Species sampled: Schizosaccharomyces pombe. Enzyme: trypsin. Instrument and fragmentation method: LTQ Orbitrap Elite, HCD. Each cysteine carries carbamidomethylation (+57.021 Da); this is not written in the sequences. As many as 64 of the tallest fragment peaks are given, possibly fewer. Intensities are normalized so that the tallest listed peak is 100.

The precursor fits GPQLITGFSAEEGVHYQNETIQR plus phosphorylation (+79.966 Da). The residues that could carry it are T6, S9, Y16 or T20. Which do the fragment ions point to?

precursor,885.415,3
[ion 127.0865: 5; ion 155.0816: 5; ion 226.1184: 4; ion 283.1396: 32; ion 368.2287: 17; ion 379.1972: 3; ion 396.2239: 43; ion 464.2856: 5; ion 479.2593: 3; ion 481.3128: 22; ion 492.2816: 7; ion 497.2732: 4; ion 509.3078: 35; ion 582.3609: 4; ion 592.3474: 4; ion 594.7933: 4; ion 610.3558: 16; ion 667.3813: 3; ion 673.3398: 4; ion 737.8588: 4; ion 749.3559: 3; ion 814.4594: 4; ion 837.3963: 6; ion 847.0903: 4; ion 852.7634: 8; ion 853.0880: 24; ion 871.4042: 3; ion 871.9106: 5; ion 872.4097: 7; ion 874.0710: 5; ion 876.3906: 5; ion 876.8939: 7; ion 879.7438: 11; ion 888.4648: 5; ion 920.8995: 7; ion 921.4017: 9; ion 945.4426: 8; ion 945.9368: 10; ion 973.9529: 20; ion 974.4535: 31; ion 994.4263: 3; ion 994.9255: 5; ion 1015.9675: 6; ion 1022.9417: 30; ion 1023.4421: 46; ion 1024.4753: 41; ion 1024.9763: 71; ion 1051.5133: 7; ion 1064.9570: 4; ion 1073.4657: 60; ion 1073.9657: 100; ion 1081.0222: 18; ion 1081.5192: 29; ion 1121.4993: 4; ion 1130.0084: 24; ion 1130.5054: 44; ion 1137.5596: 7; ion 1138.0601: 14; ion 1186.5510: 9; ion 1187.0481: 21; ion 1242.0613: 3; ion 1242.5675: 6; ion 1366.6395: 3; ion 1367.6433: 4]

Take b6 at 610.3558, y15^2 at 920.8995 and y17^2 at 1022.9417: this evidence fits S9 and not T6. What is seen for y9^2 at 594.7933, y14^2 at 837.3963 and y8 at 1051.5133 fits S9 and does not fit Y16. When tested against y9^2 at 594.7933, y14^2 at 837.3963 and y8 at 1051.5133, the placement at S9 holds and the placement at T20 does not. The modification is located at S9, i.e. GPQLITGFS[+79.9663]AEEGVHYQNETIQR.

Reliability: fairly high
Peak assignments: 1051.51: y8, 594.79: y9^2 +H, 837.40: y14^2, 920.90: y15^2 +S[+79.9663], 994.43: y16^2 +F, 1022.94: y17^2 +G, 1073.47: y18^2 +T, 1130.01: y19^2 +I, 1186.55: y20^2 +L, 155.08: b2 +GP, 283.14: b3 +Q, 396.22: b4 +L, 509.31: b5 +I, 610.36: b6 +T, 667.38: b7 +G, 871.91: y15-H3PO4^2, 945.44: y16-H3PO4^2, 973.95: y17-H3PO4^2, 1024.48: y18-H3PO4^2, 1064.96: y18-NH3^2, 1081.02: y19-H3PO4^2, 1121.50: y19-NH3^2, 1137.56: y20-H3PO4^2, 1242.06: y21-NH3^2, 379.20: b4-NH3, 492.28: b5-NH3, 592.35: b6-H2O, 127.09: a2, 368.23: a4, 481.31: a5, 582.36: a6, 852.76: precursor-H3PO4^3, 879.74: precursor-NH3^3, 226.12: PQ internal, 872.41: y15-H3PO4^2 M+1, 921.40: y15^2 M+1, 945.94: y16-H3PO4^2 M+1, 974.45: y17-H3PO4^2 M+1, 994.93: y16^2 M+1, 1023.44: y17^2 M+1, 1024.98: y18-H3PO4^2 M+1, 1073.97: y18^2 M+1, 1081.52: y19-H3PO4^2 M+1, 1130.51: y19^2 M+1, 1138.06: y20-H3PO4^2 M+1, 1187.05: y20^2 M+1, 1242.57: y21-NH3^2 M+1